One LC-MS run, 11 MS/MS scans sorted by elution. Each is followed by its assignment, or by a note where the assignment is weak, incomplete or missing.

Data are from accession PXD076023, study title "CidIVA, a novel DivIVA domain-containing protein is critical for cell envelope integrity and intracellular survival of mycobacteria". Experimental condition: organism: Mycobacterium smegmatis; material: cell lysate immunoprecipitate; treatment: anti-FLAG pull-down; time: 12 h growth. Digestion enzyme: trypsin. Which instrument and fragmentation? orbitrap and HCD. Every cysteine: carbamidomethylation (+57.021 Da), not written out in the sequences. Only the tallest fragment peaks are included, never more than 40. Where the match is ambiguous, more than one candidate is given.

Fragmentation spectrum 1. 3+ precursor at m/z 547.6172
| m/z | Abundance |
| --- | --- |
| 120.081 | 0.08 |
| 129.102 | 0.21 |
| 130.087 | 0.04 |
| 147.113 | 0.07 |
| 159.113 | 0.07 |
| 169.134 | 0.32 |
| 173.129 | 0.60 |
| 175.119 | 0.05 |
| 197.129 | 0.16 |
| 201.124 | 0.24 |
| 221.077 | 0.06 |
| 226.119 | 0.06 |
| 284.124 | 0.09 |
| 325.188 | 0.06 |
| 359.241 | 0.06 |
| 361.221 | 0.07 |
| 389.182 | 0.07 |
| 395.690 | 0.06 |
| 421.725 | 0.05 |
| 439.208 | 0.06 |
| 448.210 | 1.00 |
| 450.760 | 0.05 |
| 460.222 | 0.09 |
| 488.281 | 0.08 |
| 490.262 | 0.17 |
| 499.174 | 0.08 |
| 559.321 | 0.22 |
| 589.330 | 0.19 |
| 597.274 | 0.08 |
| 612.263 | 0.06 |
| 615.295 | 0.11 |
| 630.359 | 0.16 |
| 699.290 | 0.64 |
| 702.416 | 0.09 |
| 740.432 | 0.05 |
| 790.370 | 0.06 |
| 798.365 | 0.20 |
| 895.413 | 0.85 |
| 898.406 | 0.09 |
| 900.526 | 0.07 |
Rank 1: YHQSVPADLAAEALR
Estimated confidence: strong, 90%
Modifications: none
Observed mass: 1639.830 Da
Fragment annotation:
ion	m/z
y5	559.321
y6	630.359
b5	615.295
b8	898.406
b5-H2O	597.274
y4	488.281
y3	359.241
y1	175.119
Likely co-fragmented peptide: KVPQVSTPTLVEVSR (3+, m/z 547.32): y3 361.221, y4 490.262, y5 589.330, y6 702.416, b7 740.432

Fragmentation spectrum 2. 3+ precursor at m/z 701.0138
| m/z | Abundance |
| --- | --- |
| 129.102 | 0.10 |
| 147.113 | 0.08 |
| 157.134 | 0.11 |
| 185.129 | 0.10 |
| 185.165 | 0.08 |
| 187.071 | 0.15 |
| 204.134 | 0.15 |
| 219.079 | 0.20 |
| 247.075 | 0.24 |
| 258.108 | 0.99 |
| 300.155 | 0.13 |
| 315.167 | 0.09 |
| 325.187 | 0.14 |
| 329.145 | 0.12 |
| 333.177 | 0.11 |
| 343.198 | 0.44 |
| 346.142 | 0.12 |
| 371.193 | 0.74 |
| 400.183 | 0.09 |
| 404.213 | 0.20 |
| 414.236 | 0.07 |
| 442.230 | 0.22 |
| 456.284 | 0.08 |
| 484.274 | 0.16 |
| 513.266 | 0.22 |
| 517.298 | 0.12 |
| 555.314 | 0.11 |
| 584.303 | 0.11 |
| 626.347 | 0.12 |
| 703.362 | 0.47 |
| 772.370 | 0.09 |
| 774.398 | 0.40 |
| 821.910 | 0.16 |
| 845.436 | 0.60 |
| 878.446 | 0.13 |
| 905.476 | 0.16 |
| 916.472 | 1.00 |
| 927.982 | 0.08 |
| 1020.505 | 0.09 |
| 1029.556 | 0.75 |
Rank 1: DMVIVADTHVDPEFGTGAVK
Estimated confidence: strong, 90%
Modifications: none
Observed mass: 2100.020 Da
Fragment annotation:
ion	m/z
b2	247.075
a2	219.079
y16 2+	821.910
y9	905.476
y17 2+	878.446
b3	346.142
y1-H2O	129.102
y15 2+	772.370
y10	1020.505
y1	147.113
y18 2+	927.982
Likely co-fragmented peptide: ADAIIAAAGEIAEGK (2+, m/z 700.37): b2 187.071, y2 204.134, b3 258.108, y3 333.177, b4 371.193, y4 404.213, b5 484.274, y5 517.298, b6 555.314, b7 626.347, y7 703.362, y8 774.398, y9 845.436, y10 916.472, y11 1029.556

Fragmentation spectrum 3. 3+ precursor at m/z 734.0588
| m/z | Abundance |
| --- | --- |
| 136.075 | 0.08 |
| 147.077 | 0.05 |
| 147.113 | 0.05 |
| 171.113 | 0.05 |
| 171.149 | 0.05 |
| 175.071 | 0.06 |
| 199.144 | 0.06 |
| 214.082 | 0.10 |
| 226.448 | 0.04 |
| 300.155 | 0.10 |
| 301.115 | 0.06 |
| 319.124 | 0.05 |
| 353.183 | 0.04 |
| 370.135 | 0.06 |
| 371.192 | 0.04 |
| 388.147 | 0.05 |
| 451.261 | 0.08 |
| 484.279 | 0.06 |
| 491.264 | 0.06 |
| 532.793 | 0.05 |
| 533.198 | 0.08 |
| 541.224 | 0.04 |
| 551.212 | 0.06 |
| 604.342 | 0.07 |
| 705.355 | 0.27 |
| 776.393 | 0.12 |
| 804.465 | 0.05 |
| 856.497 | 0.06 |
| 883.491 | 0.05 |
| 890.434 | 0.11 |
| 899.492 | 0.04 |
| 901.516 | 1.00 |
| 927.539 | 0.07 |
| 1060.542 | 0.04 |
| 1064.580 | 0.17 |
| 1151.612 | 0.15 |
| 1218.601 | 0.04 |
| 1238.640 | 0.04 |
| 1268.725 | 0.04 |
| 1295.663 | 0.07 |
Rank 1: LGELAIGGTAVGTGLNAPEGFGAK
Estimated confidence: strong, 90%
Modifications: none
Observed mass: 2199.155 Da
Fragment annotation:
ion	m/z
y7	705.355
y8	776.393
y9	890.434
b3	300.155
b5	484.279
y1	147.113
b10	883.491
b2	171.113
y7 2+	353.183
y11	1060.542
int(GELA)	371.192
y13	1218.601

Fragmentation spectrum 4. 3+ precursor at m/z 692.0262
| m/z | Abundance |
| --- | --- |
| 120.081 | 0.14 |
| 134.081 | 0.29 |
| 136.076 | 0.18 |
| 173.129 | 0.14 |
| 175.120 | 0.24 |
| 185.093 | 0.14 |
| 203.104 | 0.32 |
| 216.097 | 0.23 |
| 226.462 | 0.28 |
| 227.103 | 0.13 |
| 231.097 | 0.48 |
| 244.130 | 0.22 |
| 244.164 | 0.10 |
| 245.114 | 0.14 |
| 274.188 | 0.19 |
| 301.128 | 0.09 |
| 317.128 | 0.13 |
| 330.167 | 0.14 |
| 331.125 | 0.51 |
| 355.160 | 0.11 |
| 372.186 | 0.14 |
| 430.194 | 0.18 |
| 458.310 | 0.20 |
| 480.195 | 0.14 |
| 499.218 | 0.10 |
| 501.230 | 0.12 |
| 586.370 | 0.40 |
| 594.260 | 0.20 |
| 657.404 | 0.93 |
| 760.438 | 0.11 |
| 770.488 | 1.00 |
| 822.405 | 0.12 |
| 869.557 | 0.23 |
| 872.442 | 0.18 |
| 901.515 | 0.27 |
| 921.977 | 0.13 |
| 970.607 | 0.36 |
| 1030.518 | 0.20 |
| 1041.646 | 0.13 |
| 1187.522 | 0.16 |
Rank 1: TNDVAGDGTTTATVLAQALVR
Estimated confidence: strong, 90%
Modifications: none
Observed mass: 2073.057 Da
Fragment annotation:
ion	m/z
y7	770.488
y6	657.404
b3	331.125
y5	586.370
y9	970.607
int(TT)	203.104
y1	175.120
y8	869.557
b2	216.097
y4	458.310
y2	274.188
b4	430.194
b13-H2O	1187.522
int(TT-H2O)	185.093
y10	1041.646
b5	501.230

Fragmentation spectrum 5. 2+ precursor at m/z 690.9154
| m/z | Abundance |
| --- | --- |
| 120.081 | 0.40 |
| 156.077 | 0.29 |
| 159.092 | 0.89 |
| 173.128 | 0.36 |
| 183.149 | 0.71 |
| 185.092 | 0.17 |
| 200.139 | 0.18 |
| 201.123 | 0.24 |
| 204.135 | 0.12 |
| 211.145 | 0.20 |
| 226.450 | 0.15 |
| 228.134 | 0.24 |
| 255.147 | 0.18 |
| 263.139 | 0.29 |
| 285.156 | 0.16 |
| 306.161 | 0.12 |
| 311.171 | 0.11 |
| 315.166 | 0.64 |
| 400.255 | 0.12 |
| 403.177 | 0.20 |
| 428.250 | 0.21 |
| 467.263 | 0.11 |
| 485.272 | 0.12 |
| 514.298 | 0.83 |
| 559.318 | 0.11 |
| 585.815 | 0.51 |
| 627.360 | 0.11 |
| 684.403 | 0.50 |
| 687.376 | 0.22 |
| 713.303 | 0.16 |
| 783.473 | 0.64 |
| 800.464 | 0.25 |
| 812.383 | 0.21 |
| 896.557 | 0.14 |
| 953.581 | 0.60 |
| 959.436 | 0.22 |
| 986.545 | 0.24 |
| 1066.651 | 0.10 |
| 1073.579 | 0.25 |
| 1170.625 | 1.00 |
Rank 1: SLNLGIVGLPNVGK
Estimated confidence: very strong, 99%
Modifications: none
Observed mass: 1379.816 Da
Fragment annotation:
ion	m/z
y5	514.298
b3	315.166
y8	783.473
y10	953.581
y7	684.403
a2	173.128
b2	201.123
b4	428.250
int(NLG)	285.156
y9	896.557
y2	204.135
b5	485.272
a4	400.255
b5-H2O	467.263
int(PNV)	311.171

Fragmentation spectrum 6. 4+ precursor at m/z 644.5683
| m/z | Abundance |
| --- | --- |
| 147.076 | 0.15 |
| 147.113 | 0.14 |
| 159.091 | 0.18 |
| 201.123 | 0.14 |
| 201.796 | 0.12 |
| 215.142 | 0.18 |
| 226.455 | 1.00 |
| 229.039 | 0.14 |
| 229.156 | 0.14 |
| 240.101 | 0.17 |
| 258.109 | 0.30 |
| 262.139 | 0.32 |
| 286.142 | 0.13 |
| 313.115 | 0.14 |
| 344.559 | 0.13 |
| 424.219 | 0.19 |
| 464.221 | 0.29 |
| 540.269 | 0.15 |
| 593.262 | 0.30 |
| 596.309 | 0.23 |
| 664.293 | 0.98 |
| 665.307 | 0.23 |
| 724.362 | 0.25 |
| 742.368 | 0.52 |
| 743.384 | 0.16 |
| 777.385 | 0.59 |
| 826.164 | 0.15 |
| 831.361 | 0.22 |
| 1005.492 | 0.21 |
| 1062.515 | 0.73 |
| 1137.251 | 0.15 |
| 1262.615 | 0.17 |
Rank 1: EQIAATAGISAGDQSIGDLIAEAMDK
Estimated confidence: strong, 90%
Modifications: none
Observed mass: 2574.244 Da
Fragment annotation:
ion	m/z
y6	664.293
y10	1062.515
y7	777.385
b8	742.368
y2	262.139
b2	258.109
y5	593.262
y4	464.221
b8-H2O	724.362
b6-H2O	596.309
y9	1005.492
b4-H2O	424.219
y12	1262.615
b2-H2O	240.101
int(IS)	201.123
y1	147.113
int(IGD)	286.142

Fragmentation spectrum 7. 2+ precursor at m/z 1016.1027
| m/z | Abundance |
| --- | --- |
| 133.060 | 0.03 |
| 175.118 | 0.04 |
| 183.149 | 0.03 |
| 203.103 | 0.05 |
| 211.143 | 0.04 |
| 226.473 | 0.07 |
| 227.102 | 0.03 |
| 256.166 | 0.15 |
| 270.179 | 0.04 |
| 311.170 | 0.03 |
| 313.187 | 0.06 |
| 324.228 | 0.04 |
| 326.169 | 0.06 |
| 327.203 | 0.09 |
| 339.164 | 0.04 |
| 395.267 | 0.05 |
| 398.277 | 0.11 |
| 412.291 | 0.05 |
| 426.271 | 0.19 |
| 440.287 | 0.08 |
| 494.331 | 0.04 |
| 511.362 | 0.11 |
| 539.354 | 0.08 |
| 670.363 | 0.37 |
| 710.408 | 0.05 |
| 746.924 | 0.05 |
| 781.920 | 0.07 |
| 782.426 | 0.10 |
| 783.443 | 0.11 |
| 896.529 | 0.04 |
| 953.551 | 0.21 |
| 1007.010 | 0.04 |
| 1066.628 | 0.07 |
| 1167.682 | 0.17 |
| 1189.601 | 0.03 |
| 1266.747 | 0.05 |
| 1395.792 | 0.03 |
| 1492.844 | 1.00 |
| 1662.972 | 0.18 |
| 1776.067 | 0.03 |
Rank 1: GVVIGLPEVTLGLLPGGGGVAR
Estimated confidence: very strong, 99%
Modifications: none
Observed mass: 2030.191 Da
Fragment annotation:
ion	m/z
y16	1492.844
y8	670.363
y11	953.551
b5	426.271
y18	1662.972
y13	1167.682
b3	256.166
a5	398.277
y9	783.443
a6	511.362
b6	539.354
y12	1066.628
int(PEV)	326.169
y16 2+	746.924
y14	1266.747
y10	896.529
y1	175.118
int(VIG)	270.179
int(LLP)	324.228
int(LP)	211.143
y15	1395.792
int(PE)	227.102
int(LP-CO)	183.149

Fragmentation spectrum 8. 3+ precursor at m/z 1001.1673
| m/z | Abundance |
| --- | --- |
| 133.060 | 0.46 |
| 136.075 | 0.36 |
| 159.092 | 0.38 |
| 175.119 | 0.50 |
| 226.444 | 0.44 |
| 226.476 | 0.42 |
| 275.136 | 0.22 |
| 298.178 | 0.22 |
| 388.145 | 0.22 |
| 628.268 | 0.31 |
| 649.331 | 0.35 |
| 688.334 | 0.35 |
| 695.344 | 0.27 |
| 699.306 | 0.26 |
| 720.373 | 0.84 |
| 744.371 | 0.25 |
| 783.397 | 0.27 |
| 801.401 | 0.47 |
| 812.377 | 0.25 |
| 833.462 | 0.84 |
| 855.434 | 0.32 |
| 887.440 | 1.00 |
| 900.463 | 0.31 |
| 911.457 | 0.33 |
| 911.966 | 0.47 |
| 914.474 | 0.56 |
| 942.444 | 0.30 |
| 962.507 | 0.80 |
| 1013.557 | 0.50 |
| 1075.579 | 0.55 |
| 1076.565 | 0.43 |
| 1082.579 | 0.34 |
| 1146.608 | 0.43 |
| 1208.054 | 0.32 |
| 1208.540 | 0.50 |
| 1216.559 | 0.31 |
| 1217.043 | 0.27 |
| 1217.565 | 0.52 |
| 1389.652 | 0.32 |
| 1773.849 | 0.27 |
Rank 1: LGVDTDSLLVSQPDTGEQALEIADM[Oxidation]LVR
Estimated confidence: strong, 90%
Modifications: oxidation on M25
Observed mass: 3000.480 Da
Fragment annotation:
ion	m/z
y16 2+	887.440
y6	720.373
y7	833.462
y8	962.507
b9	914.474
y9	1075.579
y1	175.119
b10	1013.557
b8	801.401
y10	1146.608
y5	649.331
b11-H2O	1082.579
y16-CH4SO 2+	855.434
y17-H2O 2+	942.444
y16	1773.849
b8-H2O	783.397

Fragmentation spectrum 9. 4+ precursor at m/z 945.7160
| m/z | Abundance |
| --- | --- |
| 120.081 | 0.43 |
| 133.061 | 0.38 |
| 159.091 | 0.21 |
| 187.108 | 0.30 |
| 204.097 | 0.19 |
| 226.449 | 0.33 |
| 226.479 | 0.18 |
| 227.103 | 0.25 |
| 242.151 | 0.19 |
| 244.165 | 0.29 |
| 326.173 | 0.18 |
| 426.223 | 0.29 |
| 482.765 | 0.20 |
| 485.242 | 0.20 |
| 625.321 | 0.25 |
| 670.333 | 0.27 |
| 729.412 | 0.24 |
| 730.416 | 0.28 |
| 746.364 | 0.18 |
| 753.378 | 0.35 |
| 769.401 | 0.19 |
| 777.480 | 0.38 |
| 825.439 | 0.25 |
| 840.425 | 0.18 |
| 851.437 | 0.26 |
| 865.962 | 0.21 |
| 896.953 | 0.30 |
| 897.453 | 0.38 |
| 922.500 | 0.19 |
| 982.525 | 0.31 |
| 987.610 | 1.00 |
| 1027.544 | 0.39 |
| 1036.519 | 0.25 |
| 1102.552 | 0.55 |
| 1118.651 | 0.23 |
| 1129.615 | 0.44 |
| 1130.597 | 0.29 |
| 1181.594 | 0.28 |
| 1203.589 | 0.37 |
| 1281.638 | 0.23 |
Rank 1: ADPLDLQGAGDQGLM[Oxidation]FGYAIGDTPELMPLPIALAHR
Estimated confidence: weak, 60%
Observed mass: 3778.835 Da
Fragment annotation:
ion	m/z
y9	987.610
immonium F	120.081
y7	777.480
b7	753.378
b6	625.321
y13 2+	729.412
y10	1118.651
y16 2+	865.962
y17 2+	922.500
int(AIG)	242.151
int(DPL)	326.173

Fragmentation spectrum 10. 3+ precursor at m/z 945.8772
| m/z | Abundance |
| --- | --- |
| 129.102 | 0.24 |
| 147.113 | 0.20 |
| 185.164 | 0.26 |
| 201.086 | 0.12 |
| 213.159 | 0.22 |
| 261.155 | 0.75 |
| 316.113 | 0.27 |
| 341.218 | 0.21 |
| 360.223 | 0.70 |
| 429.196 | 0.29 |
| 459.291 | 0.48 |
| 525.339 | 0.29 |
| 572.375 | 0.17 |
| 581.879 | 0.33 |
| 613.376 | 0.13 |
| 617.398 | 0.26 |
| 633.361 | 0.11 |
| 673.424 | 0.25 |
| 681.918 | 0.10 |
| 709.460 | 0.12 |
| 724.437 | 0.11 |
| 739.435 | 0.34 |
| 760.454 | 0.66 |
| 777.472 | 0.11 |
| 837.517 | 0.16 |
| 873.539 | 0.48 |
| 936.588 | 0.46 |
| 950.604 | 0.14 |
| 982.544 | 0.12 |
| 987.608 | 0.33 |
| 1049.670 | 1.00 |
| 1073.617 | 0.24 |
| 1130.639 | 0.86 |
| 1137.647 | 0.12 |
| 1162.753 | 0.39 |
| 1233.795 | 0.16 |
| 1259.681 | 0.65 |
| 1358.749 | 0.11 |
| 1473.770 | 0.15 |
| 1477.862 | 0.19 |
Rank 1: VIQSGKPLLIIAEDVEGEALSTLVVNK
Estimated confidence: very strong, 99%
Modifications: none
Observed mass: 2834.610 Da
Fragment annotation:
ion	m/z
b10	1049.670
y11	1130.639
y2	261.155
y3	360.223
y7	760.454
y12	1259.681
y4	459.291
y8	873.539
b9	936.588
b11	1162.753
b14 2+	739.435
b11 2+	581.879
int(IAED)	429.196
b10 2+	525.339
int(AED)	316.113
b12 2+	617.398
a2	185.164
y6	673.424
y1-H2O	129.102
y10	1073.617
b2	213.159
b3	341.218
y1	147.113
b14	1477.862
y5	572.375
b12	1233.795
y14	1473.770
int(AE)	201.086
y13	1358.749
b13 2+	681.918

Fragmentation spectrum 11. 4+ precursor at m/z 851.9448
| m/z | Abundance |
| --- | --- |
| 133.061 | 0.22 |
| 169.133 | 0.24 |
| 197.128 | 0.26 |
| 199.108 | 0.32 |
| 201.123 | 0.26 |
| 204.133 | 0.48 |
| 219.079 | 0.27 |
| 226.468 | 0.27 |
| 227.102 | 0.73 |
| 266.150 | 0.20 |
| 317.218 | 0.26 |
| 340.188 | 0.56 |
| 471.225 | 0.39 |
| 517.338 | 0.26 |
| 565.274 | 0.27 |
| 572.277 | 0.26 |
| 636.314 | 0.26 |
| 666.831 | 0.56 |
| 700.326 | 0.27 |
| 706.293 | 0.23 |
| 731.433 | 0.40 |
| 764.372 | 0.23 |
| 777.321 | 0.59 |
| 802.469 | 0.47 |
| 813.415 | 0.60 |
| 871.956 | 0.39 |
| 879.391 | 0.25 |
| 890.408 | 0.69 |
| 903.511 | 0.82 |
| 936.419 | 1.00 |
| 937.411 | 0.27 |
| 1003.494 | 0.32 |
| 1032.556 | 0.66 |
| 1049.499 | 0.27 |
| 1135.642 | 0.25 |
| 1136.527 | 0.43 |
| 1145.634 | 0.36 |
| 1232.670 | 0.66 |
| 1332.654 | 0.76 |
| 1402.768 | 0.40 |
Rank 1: AM[Oxidation]LQDMAILTGGQVISEEVGLSLETADVSLLGK
Estimated confidence: moderate, 80%
Other contenders: AMLQDM[Oxidation]AILTGGQVISEEVGLSLETADVSLLGK (very weak, 10%)
The peaks do not settle the modification site.
Observed mass: 3403.750 Da
Fragment annotation (top candidate):
ion	m/z
y9	903.511
b8	890.408
y12	1232.670
y10	1032.556
b7	777.321
y2	204.133
y8	802.469
y7	731.433
y14	1402.768
y17-NH3 2+	871.956
y11	1145.634
b9	1003.494
b2	219.079
y3	317.218
y5	517.338
int(IS)	201.123
b6	706.293